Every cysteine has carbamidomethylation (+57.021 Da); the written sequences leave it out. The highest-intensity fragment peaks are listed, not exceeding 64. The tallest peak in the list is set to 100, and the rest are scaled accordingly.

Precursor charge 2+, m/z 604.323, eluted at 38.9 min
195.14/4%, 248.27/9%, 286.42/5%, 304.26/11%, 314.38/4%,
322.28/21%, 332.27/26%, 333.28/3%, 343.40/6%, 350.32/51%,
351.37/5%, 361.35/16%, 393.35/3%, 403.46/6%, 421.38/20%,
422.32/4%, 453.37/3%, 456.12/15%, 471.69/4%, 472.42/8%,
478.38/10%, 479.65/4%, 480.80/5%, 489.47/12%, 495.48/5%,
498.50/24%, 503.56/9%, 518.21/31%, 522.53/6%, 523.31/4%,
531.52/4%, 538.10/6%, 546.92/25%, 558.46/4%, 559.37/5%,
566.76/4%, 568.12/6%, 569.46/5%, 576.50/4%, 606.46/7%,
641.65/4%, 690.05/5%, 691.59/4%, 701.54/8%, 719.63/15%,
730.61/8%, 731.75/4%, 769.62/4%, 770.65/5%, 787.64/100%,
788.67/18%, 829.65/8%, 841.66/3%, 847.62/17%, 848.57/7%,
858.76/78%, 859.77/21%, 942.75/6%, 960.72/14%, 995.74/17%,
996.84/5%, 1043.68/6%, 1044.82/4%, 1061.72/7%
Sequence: [Formyl]-SPHAGQLQLTK
Confidence: 0.75
Other candidates: S[Formyl]PHAGQLQLTK 0.15
Same sequence; the site is what is uncertain.
From protein: Protein timeless (tim, P49021)
Protein's organism: Drosophila melanogaster
Explained peaks, taking the likeliest candidate:
y7	787.64
y8	858.76
b3	350.32
b3-H2O	332.27
y10++	546.92
y9++	498.50
a3	322.28
y8 13C	859.77
b4	421.38
y7 13C	788.67
y9	995.74
b8	847.62
y3	361.35
b7	719.63
b9	960.72
y4	489.47
b5	478.38
y2	248.27
y4-NH3	472.42
b7-H2O	701.54
y6	730.61
b8-H2O	829.65
b8 13C	848.57
b10	1061.72
b6	606.46
b4-H2O	403.46
y3-H2O	343.40
b10-H2O	1043.68
b3 13C	351.37
y9 13C	996.84
y7-NH3	770.65
y6 13C	731.75
y7-H2O	769.62
b2-H2O	195.14
b4 13C	422.32
a4	393.35
y8-NH3	841.66

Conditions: Sample source (organism): Drosophila melanogaster. Sample details: strain: S2; material: cells, immunoprecipitated gel band. The digestion used trypsin. MS2 spectra: CID, acquired on LTQ Orbitrap Elite. Low-resolution MS/MS; allow 0.5 m/z on fragment masses.